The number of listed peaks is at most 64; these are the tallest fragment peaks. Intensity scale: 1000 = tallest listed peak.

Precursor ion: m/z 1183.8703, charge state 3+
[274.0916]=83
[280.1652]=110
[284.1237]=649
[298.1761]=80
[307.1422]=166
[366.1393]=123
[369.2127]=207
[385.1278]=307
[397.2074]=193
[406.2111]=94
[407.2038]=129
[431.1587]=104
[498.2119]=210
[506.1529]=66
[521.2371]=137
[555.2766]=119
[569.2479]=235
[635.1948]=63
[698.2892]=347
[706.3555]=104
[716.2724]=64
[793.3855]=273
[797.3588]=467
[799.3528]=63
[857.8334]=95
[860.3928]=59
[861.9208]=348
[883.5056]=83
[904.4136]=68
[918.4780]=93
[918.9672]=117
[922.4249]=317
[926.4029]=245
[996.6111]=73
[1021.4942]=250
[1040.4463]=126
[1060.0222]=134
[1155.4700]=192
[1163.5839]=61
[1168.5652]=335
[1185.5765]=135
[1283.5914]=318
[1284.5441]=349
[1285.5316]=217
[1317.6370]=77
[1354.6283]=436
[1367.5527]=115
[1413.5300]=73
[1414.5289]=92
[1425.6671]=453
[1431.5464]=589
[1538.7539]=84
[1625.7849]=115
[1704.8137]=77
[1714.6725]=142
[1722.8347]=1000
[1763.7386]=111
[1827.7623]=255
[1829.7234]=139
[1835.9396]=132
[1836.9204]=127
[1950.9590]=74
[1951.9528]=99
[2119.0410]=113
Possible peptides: {"SHC[+57.0215]IAEVENDEM[+15.9949]PADLPSLAADFVESK[+57.0215]DVC[+57.0215]K": "fairly high, 90%"}
PTMs: carbamidomethylation on C3, oxidation on M12, carbamidomethylation on K27 and carbamidomethylation on C30 | Calculated monoisotopic mass: 3548.5746 Da | Precursor mass error: +4.1 ppm | Explained intensity: 83% | Bonds covered: 25 of 30 | Organism: Homo sapiens | Order not shown by the fragments: S1-C3, E11-M12, P13-A14, C30-K31
Assignments:
| m/z | ion |
|---|---|
| 307.14 | y2 |
| 406.21 | y3 |
| 521.24 | y4 |
| 706.36 | y5 |
| 793.39 | y6 |
| 922.42 | y7 |
| 1021.49 | y8 |
| 1168.57 | y9 |
| 1283.59 | y10 |
| 1354.63 | y11 |
| 1425.67 | y12 |
| 1538.75 | y13 |
| 1625.78 | y14 |
| 1722.83 | y15 |
| 861.92 | y15++ |
| 1835.94 | y16 |
| 1950.96 | y17 |
| 2119.04 | y19 |
| 1060.02 | y19++ |
| 385.13 | b3 |
| 498.21 | b4 |
| 569.25 | b5 |
| 698.29 | b6 |
| 797.36 | b7 |
| 926.40 | b8 |
| 1040.45 | b9 |
| 1155.47 | b10 |
| 1431.55 | b12 |
| 716.27 | b12++ |
| 1714.67 | b15 |
| 857.83 | b15++ |
| 1827.76 | b16 |
| 904.41 | y7-H2O |
| 1704.81 | y15-H2O |
| 1367.55 | b12-CH4SO |
| 1413.53 | b12-H2O |
| 1414.53 | b12-NH3 |
| 280.17 | int. LPS-H2O |
| 284.12 | int. PAD |
| 298.18 | int. LPS |
| 369.21 | int. PSLA |
| 397.21 | int. PADL |
| 431.16 | int. M[+15.9949]PAD |
| 506.15 | int. NDEM[+15.9949] |
| 555.28 | int. PSLAAD |
| 1951.95 | y17 13C |

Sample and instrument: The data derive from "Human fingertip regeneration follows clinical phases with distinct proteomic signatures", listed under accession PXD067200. Species: Homo sapiens. Experimental condition: material: wound fluid; clinical group: fingertip amputation wound; treatment: silicone finger cap. Proteolytic enzyme: trypsin. Spectrometer: Q Exactive HF.